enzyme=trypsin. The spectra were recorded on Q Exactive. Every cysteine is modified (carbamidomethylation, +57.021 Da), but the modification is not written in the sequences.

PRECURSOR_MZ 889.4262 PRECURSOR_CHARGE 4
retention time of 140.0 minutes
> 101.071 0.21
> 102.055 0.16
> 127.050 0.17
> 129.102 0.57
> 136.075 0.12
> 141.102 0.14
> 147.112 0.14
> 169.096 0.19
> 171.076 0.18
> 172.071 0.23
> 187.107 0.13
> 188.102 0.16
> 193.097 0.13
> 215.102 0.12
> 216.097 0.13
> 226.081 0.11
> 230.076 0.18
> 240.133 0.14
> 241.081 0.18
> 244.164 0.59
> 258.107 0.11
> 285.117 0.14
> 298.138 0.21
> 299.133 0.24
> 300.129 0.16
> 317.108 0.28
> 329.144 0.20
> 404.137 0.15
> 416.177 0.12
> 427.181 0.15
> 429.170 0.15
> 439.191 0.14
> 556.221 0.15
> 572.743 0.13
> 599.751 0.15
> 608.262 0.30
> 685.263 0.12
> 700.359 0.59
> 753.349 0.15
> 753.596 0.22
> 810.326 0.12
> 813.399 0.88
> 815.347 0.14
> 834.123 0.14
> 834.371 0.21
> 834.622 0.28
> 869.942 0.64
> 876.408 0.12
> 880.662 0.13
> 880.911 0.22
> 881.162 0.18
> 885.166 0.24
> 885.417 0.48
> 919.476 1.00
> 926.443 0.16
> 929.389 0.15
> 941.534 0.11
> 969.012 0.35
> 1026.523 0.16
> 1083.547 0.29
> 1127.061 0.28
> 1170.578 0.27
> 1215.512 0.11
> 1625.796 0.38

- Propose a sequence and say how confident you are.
  GNQEKEENTNASSNDVVLPAEEEEKLPNSSAPK
Certainty: 0.99

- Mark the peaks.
  immonium Q (101.071), immonium E (102.055), y1-H2O+ (129.102), int. PA-CO (141.102), y1+ (147.112), int. PA (169.096), b2+ (172.071), int. DV-CO (187.107), int. NT-CO (188.102), int. DV (215.102), int. NT (216.097), int. ND (230.076), y2+ (244.164), int. QE (258.107), int. PAE (298.138), int. PNS (299.133), b3+ (300.129), int. SND (317.108), int. NDV (329.144), int. SSND (404.137), int. SNDV (416.177), int. PAEE (427.181), b4+ (429.170), int. PAEEE (556.221), b10++ (572.743), b11-NH3++ (599.751), b11++ (608.262), int. PAEEEE (685.263), y7+ (700.359), y15++ (813.399), b7+ (815.347), y16++ (869.942), p-NH3++++ (885.166), p-NH3++++ M+1 (885.417), y17++ (919.476), b8+ (929.389), y9+ (941.534), y18++ (969.012), y19++ (1026.523), y20++ (1083.547), y21++ (1127.061), y22++ (1170.578), b11+ (1215.512), y15+ (1625.796)

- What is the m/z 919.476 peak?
  m/z 919.476 is due to y17++, that is, the last 17 residues (VLPAEEEEKLPNSSAPK), charge 2+.

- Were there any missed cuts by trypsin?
  2 (after K5 and K25).

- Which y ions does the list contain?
  y1, y2, y7, y9, y15, y16, y17, y18, y19, y20, y21 and y22.

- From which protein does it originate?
  BMA-HSP-110 (bma-hsp-110, A0A0K0IYH1), residues 526 to 558.